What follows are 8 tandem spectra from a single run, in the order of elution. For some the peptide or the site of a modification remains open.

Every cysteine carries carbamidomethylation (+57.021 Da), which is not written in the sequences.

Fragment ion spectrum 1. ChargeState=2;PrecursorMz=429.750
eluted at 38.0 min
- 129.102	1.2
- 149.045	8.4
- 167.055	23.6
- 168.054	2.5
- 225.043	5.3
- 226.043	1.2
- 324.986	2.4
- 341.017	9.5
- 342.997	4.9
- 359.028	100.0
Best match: IDVLSSPK (confidence 60%)
Ion assignments: y1-H2O at 129.102

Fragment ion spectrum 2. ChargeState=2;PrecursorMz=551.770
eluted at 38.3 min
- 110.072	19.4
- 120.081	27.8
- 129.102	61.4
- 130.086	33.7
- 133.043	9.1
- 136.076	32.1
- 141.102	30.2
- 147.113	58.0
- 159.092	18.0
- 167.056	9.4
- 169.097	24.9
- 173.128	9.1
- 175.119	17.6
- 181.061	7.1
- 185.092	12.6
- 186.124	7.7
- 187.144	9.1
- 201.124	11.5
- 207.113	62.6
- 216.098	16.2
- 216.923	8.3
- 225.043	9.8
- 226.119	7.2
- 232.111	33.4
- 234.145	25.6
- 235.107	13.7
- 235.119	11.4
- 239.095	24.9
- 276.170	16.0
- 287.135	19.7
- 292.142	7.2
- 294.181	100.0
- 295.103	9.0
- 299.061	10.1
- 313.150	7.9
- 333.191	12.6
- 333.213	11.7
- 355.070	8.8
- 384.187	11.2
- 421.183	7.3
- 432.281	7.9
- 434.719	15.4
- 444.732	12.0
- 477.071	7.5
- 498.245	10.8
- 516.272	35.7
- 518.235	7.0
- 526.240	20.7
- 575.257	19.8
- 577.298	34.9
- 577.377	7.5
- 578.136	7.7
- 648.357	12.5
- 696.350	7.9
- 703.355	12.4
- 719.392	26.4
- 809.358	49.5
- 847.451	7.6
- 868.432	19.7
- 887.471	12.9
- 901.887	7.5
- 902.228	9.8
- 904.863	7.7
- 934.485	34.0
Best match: SFGPHPADFK (confidence 90%)
Modified residues: none | Calculated monoisotopic mass: 1101.5243 Da | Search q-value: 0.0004
Ion assignments: y1 at 147.113 | y2 at 294.181 | y5 at 577.298 | y8 at 868.432 | y8++ at 434.719 | b2 at 235.107 | b5 at 526.240 | b8 at 809.358 | y1-H2O at 129.102 | y1-NH3 at 130.086 | y2-H2O at 276.170 | y6-H2O at 696.350 | a2 at 207.113 | a5 at 498.245 | int(GPH) at 292.142 | int(HPAD) at 421.183 | int(PHPAD) at 518.235 | imm. H at 110.072 | imm. F at 120.081

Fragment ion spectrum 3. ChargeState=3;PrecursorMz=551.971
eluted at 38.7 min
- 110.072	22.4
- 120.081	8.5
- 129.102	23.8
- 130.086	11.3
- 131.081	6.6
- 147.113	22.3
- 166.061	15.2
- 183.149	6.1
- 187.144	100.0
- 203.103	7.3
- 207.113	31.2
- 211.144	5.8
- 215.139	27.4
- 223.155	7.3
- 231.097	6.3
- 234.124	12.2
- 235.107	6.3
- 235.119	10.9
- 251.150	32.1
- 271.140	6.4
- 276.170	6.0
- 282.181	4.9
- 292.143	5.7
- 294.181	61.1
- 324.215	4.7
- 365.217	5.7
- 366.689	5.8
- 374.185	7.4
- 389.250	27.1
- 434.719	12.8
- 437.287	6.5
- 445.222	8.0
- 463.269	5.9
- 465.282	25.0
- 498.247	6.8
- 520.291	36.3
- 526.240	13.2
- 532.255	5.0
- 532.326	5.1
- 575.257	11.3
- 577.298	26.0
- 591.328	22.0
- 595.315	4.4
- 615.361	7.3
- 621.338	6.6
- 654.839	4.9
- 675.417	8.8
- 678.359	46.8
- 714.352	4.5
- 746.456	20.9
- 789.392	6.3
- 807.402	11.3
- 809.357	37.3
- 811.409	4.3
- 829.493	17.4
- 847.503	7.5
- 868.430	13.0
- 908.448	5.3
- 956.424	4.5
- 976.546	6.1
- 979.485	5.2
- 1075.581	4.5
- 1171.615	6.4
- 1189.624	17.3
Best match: TIIHPLATESAMK(gg)K (confidence 99%)
Modified residues: a diglycine remnant of ubiquitin on K13 | Calculated monoisotopic mass: 1652.8920 Da | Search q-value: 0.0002
Ion assignments: y1 at 147.113 | y2 at 389.250 | y3 at 520.291 | y4 at 591.328 | y5 at 678.359 | y6 at 807.402 | y7 at 908.448 | y8 at 979.485 | y10 at 1189.624 | y10++ at 595.315 | b2 at 215.139 | b4 at 465.282 | b6 at 675.417 | b7 at 746.456 | b8 at 847.503 | b9 at 976.546 | y1-H2O at 129.102 | y1-NH3 at 130.086 | y6-H2O at 789.392 | y10-H2O at 1171.615 | y11-H2O++ at 654.839 | b8-H2O at 829.493 | a2 at 187.144 | a4 at 437.287 | int(PL-CO) at 183.149 | int(TE-CO) at 203.103 | int(PL) at 211.144 | int(IH-CO) at 223.155 | int(TE) at 231.097 | int(HP) at 235.119 | int(IH) at 251.150 | int(PLA) at 282.181 | int(MK(gg)) at 374.185 | int(AMK(gg)) at 445.222 | int(SAMK(gg)) at 532.255 | imm. H at 110.072
Apparently also in the isolation window: SFGPHPADFK, charge 2, m/z 551.77; its peaks: b2 at 235.107 | y2 at 294.181 | b5 at 526.240 | y5 at 577.298 | y6 at 714.352 | b8 at 809.357 | y7 at 811.409 | y8 at 868.430 | b9 at 956.424

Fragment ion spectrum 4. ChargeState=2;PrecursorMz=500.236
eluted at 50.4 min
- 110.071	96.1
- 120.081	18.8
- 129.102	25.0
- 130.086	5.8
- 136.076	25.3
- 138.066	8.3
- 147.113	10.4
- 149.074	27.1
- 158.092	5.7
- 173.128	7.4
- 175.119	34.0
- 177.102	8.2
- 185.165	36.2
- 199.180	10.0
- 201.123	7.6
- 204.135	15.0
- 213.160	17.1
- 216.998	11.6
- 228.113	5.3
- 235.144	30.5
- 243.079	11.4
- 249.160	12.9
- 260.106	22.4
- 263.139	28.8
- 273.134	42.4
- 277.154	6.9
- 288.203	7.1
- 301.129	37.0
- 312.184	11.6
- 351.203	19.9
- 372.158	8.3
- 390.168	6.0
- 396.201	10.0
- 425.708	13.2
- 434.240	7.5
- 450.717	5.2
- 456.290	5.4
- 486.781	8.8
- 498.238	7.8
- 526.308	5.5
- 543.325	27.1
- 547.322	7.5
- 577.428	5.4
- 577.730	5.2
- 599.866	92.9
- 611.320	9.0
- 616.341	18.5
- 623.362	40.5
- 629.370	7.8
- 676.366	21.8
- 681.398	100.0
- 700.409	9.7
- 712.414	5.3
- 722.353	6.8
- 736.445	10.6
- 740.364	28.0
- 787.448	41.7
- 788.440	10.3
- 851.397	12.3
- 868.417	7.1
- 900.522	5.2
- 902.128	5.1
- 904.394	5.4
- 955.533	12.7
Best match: MQELM(ox)FGK (confidence 99%)
Modified residues: oxidation on M5 | Calculated monoisotopic mass: 998.4565 Da | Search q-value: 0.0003
Ion assignments: y1 at 147.113 | y2 at 204.135 | y3 at 351.203 | y4 at 498.238 | y5 at 611.320 | y6 at 740.364 | y7 at 868.417 | b2 at 260.106 | y1-H2O at 129.102 | y1-NH3 at 130.086 | y4-CH4SO at 434.240 | y5-CH4SO at 547.322 | y6-CH4SO at 676.366 | y6-H2O at 722.353 | y7-NH3 at 851.397 | y7-H2O++ at 425.708 | b2-NH3 at 243.079 | imm. F at 120.081

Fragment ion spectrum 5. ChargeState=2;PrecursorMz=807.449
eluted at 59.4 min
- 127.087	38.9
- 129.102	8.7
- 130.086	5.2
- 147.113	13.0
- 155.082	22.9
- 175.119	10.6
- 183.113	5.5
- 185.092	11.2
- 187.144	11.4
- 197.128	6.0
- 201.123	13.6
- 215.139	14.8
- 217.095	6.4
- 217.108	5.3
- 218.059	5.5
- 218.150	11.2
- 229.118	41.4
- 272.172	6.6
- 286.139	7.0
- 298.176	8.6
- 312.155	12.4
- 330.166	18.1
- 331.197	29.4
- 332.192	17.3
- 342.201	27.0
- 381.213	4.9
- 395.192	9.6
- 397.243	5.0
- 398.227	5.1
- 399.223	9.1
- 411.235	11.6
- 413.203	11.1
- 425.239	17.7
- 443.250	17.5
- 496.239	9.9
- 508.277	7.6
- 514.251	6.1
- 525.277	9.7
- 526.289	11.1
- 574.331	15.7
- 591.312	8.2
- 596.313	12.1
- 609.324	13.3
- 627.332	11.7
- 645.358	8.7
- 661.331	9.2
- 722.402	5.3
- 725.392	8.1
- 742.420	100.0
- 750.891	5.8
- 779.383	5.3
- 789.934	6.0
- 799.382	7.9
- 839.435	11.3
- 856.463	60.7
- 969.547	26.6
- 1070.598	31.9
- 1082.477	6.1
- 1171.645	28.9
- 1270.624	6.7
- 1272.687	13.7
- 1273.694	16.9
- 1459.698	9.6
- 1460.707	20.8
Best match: LDLTTTLNPAK(gg)NAK (confidence 99%)
Modified residues: a diglycine remnant of ubiquitin on K11 | Calculated monoisotopic mass: 1612.8784 Da | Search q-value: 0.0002
Ion assignments: y1 at 147.113 | y2 at 218.150 | y3 at 332.192 | y4 at 574.331 | y6 at 742.420 | y7 at 856.463 | y8 at 969.547 | y9 at 1070.598 | y10 at 1171.645 | y11 at 1272.687 | b2 at 229.118 | b3 at 342.201 | b4 at 443.250 | y1-H2O at 129.102 | y1-NH3 at 130.086 | y6-NH3 at 725.392 | y7-NH3 at 839.435 | b4-H2O at 425.239 | b5-H2O at 526.289 | b6-H2O at 627.332 | a2 at 201.123 | int(LT-CO) at 187.144 | int(LT-H2O) at 197.128 | int(LT) at 215.139 | int(DLT-H2O) at 312.155 | int(DLT) at 330.166 | int(PAK(gg)) at 411.235 | int(NPAK(gg)) at 525.277 | int(PAK(gg)NA) at 596.313 | y11 M+1 at 1273.694

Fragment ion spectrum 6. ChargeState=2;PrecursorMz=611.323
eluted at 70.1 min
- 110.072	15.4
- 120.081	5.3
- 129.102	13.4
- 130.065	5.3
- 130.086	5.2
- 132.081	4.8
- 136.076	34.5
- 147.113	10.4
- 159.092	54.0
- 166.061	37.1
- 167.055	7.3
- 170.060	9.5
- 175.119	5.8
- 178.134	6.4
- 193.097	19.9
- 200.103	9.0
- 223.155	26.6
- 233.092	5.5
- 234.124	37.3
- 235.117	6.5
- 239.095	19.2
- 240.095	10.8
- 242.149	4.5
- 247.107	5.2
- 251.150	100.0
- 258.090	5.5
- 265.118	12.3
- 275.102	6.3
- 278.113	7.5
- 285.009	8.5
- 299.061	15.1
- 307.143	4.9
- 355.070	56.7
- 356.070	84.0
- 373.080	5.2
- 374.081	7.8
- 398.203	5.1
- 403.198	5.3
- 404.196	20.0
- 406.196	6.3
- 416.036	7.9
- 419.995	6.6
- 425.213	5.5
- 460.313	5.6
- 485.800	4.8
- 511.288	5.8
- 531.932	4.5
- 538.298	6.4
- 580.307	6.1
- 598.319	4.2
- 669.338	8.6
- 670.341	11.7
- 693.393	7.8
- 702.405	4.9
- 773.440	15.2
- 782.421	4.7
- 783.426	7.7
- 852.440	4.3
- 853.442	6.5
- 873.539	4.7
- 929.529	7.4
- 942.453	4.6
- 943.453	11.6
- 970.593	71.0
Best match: EYGVADIEVVK (confidence 90%)
Modified residues: none | Calculated monoisotopic mass: 1220.6289 Da | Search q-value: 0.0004
Ion assignments: y1 at 147.113 | y6 at 702.405 | y7 at 773.440 | y9 at 929.529 | y1-H2O at 129.102 | y1-NH3 at 130.086 | b2-H2O at 275.102 | a2 at 265.118 | imm. Y at 136.076
Apparently also in the isolation window: YNCLMLSYR, charge 2, m/z 610.28; its peaks: y1 at 175.119 | b2 at 278.113 | y3 at 425.213 | y4 at 538.298 | y5 at 669.338 | y6 at 782.421 | y7 at 942.453

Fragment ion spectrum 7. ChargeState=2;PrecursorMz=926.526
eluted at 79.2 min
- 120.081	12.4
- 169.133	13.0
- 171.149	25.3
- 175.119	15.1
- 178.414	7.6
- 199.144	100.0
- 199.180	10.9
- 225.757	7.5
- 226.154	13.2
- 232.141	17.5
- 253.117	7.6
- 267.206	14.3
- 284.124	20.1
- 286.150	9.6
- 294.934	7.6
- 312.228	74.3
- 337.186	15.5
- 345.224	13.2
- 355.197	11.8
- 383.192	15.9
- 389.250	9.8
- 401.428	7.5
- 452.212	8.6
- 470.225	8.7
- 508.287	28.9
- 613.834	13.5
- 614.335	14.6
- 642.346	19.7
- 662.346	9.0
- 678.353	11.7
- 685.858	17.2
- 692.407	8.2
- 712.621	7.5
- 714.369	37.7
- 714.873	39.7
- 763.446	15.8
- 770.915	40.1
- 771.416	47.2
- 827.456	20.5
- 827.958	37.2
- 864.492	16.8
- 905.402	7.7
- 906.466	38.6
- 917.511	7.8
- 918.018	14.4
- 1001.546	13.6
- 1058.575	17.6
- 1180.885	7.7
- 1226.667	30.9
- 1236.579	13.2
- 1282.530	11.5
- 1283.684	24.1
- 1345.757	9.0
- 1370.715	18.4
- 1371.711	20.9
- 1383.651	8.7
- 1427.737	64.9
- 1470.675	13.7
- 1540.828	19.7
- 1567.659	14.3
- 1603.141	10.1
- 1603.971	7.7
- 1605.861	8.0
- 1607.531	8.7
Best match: VVIIGSGPAGHTAAIYLGR (confidence 99%)
Modified residues: none | Calculated monoisotopic mass: 1851.0367 Da | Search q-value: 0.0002
Ion assignments: y1 at 175.119 | y2 at 232.141 | y3 at 345.224 | y4 at 508.287 | y6 at 692.407 | y7 at 763.446 | y8 at 864.492 | y9 at 1001.546 | y10 at 1058.575 | y12 at 1226.667 | y12++ at 613.834 | y13 at 1283.684 | y13++ at 642.346 | y14 at 1370.715 | y14++ at 685.858 | y15 at 1427.737 | y15++ at 714.369 | y16 at 1540.828 | y16++ at 770.915 | y17++ at 827.456 | b2 at 199.144 | b3 at 312.228 | a2 at 171.149 | p-H2O++ at 917.511 | p-NH3++ at 918.018 | y12++ M+1 at 614.335 | y15++ M+1 at 714.873 | y16++ M+1 at 771.416 | y17++ M+1 at 827.958 | y14 M+1 at 1371.711

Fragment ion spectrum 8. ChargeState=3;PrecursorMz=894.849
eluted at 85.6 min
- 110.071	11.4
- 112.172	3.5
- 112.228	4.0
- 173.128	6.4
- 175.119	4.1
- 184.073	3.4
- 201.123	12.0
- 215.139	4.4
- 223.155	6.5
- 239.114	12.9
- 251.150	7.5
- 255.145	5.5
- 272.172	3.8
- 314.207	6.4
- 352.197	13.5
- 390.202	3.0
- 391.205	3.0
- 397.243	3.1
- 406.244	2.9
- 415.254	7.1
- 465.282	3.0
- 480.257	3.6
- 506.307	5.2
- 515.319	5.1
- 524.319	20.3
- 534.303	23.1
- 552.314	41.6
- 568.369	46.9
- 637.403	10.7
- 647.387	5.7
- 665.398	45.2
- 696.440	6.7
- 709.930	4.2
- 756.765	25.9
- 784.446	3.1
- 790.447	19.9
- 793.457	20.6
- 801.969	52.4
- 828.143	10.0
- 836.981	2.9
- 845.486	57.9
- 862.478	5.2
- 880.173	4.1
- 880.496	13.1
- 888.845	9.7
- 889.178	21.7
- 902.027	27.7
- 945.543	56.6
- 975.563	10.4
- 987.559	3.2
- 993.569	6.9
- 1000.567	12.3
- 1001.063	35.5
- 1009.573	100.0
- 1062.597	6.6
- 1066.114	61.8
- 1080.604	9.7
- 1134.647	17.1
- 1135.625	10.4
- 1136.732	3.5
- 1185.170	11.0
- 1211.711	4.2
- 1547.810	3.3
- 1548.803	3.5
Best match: SLITHIQSLSPSPADALVRPIITPR (confidence 99%)
Modified residues: none | Calculated monoisotopic mass: 2681.5228 Da | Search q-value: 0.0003
Ion assignments: y1 at 175.119 | y2 at 272.172 | y6 at 696.440 | y10++ at 568.369 | y13++ at 709.930 | y15++ at 801.969 | y16++ at 845.486 | y17++ at 902.027 | y18++ at 945.543 | y19++ at 1009.573 | y20++ at 1066.114 | y21++ at 1134.647 | y22++ at 1185.170 | y22+++ at 790.447 | y23+++ at 828.143 | b2 at 201.123 | b3 at 314.207 | b4 at 415.254 | b5 at 552.314 | b6 at 665.398 | b7 at 793.457 | b8 at 880.496 | b9 at 993.569 | b10 at 1080.604 | b15 at 1547.810 | y2-NH3 at 255.145 | y19-H2O++ at 1000.567 | y19-NH3++ at 1001.063 | b4-H2O at 397.243 | b5-H2O at 534.303 | b6-H2O at 647.387 | b8-H2O at 862.478 | b9-H2O at 975.563 | b10-H2O at 1062.597 | a2 at 173.128 | a5 at 524.319 | a6 at 637.403 | p-H2O+++ at 888.845 | p-NH3+++ at 889.178 | int(IT) at 215.139 | int(HI-CO) at 223.155 | int(TH) at 239.114 | int(HI) at 251.150 | int(ITH) at 352.197 | int(LITH) at 465.282 | int(THIQ) at 480.257 | imm. H at 110.071 | b15 M+1 at 1548.803

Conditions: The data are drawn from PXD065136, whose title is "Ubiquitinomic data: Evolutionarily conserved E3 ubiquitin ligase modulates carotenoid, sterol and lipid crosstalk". The analysed material came from Phaffia rhodozyma. The study asks how the E3 ubiquitin ligase PTR1 regulates carotenoid, sterol and lipid metabolism in the astaxanthin-producing yeast Xanthophyllomyces dendrorhous. Ubiquitinated peptides from wild-type strain CBS 6938 cells were compared with those from a PTR1-disrupted mutant. The digesting enzyme was trypsin. Spectra were acquired by HCD fragmentation; the instrument was Q Exactive HF-X.